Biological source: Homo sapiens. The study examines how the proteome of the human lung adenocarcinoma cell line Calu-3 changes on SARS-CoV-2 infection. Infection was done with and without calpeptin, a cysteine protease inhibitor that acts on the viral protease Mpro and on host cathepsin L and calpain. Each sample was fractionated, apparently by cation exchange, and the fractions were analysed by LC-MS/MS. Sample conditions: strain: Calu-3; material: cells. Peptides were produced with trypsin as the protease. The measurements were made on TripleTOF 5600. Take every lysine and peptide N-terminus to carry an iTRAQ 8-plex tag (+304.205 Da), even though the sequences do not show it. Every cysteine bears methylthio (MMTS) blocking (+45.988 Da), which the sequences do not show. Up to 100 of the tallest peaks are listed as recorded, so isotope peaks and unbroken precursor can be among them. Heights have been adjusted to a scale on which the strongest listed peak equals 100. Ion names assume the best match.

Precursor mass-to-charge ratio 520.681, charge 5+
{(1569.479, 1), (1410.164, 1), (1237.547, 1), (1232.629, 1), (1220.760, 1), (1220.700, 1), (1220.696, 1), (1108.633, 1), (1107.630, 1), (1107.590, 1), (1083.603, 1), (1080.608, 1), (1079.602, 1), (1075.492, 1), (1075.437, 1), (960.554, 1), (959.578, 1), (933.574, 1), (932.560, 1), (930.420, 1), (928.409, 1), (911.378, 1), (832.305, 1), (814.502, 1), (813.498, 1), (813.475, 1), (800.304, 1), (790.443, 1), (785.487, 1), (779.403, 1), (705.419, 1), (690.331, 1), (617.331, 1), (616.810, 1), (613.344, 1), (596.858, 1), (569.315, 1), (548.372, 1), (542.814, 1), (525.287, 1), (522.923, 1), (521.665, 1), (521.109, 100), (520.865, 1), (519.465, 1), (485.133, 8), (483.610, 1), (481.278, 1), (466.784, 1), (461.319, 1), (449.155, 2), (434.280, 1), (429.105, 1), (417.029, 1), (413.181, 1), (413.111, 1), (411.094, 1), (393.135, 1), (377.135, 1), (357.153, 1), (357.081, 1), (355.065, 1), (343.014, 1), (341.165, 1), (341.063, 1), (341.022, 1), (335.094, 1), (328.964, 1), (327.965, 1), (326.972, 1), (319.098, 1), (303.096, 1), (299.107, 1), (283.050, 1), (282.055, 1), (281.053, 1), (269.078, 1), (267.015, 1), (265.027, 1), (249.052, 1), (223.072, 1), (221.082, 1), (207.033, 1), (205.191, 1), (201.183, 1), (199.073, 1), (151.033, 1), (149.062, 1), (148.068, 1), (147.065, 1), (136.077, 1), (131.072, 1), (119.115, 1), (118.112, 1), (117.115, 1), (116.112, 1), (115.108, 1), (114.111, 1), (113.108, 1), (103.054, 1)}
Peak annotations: 548.372 y2; 434.280 y4^2+; 1083.603 y6; 1232.629 y7; 616.810 y7^2+; 690.331 y8^2+; 461.319 b1; 813.498 b5; 960.554 b6; 1107.630 b7; 1220.700 b8; 932.560 a6; 136.077 imm(Y); 113.108 reporter ion; 114.111 reporter ion; 115.108 reporter ion; 116.112 reporter ion; 117.115 reporter ion; 118.112 reporter ion; 119.115 reporter ion; 814.502 b5 isotope; 1108.633 b7 isotope
Candidate: RPPSAFFLFCSEYRPK (good)
PTMs: only the fixed ones | Chemical formula: C107[13C]14H183N29[15N]2O28S2 | Calculated mass: 2598.3701 Da | Share of listed intensity explained: 3% | Bonds covered: 9 of 15 | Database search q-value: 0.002 | From protein: High mobility group protein B1 (HMGB1, P09429) | Protein positions: 97-112 | Organism: Homo sapiens | Precursor neutral mass: 2598.369 Da | Order taken from the database: P2-A5, S11-E12, Y13-R14, P15-K16